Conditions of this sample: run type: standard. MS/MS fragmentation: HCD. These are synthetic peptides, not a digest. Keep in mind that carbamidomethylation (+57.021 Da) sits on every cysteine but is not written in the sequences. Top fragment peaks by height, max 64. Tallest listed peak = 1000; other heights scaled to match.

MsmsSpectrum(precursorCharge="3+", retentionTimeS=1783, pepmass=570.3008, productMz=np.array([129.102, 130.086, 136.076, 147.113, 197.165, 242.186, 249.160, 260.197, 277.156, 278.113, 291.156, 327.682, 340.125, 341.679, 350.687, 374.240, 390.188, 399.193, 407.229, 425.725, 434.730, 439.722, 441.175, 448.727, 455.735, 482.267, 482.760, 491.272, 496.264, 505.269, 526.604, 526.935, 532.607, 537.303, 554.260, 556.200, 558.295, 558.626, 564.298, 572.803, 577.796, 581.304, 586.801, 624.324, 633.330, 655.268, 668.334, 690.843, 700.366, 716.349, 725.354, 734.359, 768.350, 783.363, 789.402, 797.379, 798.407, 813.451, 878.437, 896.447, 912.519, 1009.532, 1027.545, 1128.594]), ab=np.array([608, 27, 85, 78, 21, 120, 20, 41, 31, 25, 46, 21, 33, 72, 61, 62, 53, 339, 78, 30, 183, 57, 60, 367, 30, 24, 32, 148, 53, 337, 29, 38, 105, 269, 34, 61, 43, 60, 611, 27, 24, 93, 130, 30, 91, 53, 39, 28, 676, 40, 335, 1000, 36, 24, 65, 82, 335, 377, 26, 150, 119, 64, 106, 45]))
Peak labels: 129.102 -> y1-H2O+ | 130.086 -> y1-NH3+ | 136.076 -> Y immonium | 147.113 -> y1+ | 242.186 -> b2+ | 249.160 -> int. LY-CO | 260.197 -> y2+ | 277.156 -> int. LY | 278.113 -> int. YN | 291.156 -> b5++ | 340.125 -> int. SDH | 341.679 -> b6++ | 350.687 -> y5++ | 374.240 -> y3+ | 390.188 -> b7-H2O++ | 399.193 -> b7++ | 407.229 -> y6++ | 439.722 -> b8-H2O++ | 441.175 -> int. YYN | 448.727 -> b8++ | 496.264 -> b9-H2O++ | 505.269 -> b9++ | 532.607 -> y13+++ | 537.303 -> y4+ | 554.260 -> int. LYYN | 564.298 -> precursor-H2O+++ | 577.796 -> b10-H2O++ | 581.304 -> b5+ | 586.801 -> b10++ | 624.324 -> y10-H2O++ | 633.330 -> y10++ | 668.334 -> b11++ | 690.843 -> y11++ | 700.366 -> y5+ | 716.349 -> b12-H2O++ | 725.354 -> b12++ | 734.359 -> y12++ | 789.402 -> y13-H2O++ | 797.379 -> b7+ | 798.407 -> y13++ | 813.451 -> y6+ | 878.437 -> b8-H2O+ | 896.447 -> b8+ | 912.519 -> y7+ | 1009.532 -> b9+ | 1027.545 -> y8+ | 1128.594 -> y9+
Proposed peptides:
1) LKSDHTDVLYYNIK: very strong
Modified residues: none | Monoisotopic mass: 1707.8832 Da | Precursor error: -1.5 ppm | Explained intensity: 90% | Bond coverage: 13 of 13 | Precursor neutral mass: 1707.881 Da | Order not fixed by the main ion series: none